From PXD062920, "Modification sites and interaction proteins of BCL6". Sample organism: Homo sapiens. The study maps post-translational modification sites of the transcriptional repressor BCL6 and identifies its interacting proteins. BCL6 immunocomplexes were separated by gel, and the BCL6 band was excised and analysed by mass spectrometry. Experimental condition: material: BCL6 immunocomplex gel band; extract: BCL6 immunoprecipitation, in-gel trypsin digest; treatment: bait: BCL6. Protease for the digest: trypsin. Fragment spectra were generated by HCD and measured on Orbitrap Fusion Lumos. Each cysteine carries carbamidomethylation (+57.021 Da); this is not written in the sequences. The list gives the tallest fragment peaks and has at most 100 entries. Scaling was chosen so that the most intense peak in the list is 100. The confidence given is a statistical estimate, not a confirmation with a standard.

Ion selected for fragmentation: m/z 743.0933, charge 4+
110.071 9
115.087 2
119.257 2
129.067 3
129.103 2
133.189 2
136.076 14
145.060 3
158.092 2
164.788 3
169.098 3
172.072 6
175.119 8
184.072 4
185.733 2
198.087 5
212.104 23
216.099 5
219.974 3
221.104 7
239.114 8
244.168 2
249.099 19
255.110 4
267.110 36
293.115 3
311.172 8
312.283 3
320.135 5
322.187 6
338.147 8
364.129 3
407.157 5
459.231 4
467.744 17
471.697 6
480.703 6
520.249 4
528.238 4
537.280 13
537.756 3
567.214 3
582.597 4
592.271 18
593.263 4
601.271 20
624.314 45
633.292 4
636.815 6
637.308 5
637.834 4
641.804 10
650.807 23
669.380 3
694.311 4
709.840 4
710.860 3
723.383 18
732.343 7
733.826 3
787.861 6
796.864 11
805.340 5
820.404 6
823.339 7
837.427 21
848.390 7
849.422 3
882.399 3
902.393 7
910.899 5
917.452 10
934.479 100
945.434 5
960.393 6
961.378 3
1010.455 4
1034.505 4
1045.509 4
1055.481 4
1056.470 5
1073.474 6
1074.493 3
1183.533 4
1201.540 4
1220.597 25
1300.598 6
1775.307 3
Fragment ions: {"imm. H": 110.071, "imm. Y": 136.076, "int GS": 145.060, "y(1)-NH3+": 158.092, "int NG": 172.072, "y(1)+": 175.119, "int SQ-H2O": 198.087, "int PN": 212.104, "int SQ": 216.099, "a(2)+": 239.114, "b(2)-H2O+": 249.099, "b(2)+": 267.110, "int YE": 293.115, "int PNV": 311.172, "b(3)-H2O+": 320.135, "y(2)+": 322.187, "b(3)+": 338.147, "int YEN": 407.157, "y(8)-NH3++": 459.231, "y(8)++": 467.744, "b(8)-H2O++": 471.697, "b(8)++": 480.703, "y(4)-NH3+": 520.249, "b(9)-H2O++": 528.238, "y(4)+": 537.280, "b(5)+": 567.214, "b(10)-H2O++": 592.271, "b(10)++": 601.271, "y(5)+": 624.314, "b(11)-H2O++": 641.804, "b(11)++": 650.807, "y(6)+": 723.383, "b(12)++": 732.343, "b(13)-H2O++": 787.861, "b(13)++": 796.864, "y(7)-NH3+": 820.404, "b(7)+": 823.339, "y(7)+": 837.427, "b(15)++": 882.399, "b(16)-NH3++": 902.393, "b(16)++": 910.899, "y(8)-NH3+": 917.452, "y(8)+": 934.479, "b(8)+": 960.393, "y(9)-NH3+": 1045.509, "b(9)-H2O+": 1055.481, "b(9)-NH3+": 1056.470, "b(9)+": 1073.474, "b(10)-H2O+": 1183.533, "b(10)+": 1201.540, "b(11)+": 1300.598}
Candidate peptides:
  EHANDQQHIQVYENGGSQPNVSSQFR, probability 0.99
Modified residues: none
Molecular formula: C124H185N41O45
Calculated mass: 2968.3448 Da
Precursor error: -0.2 ppm
Protein: Testis-expressed protein 10 (TEX10, Q9NXF1)
Location: 271-296
Taxon: Homo sapiens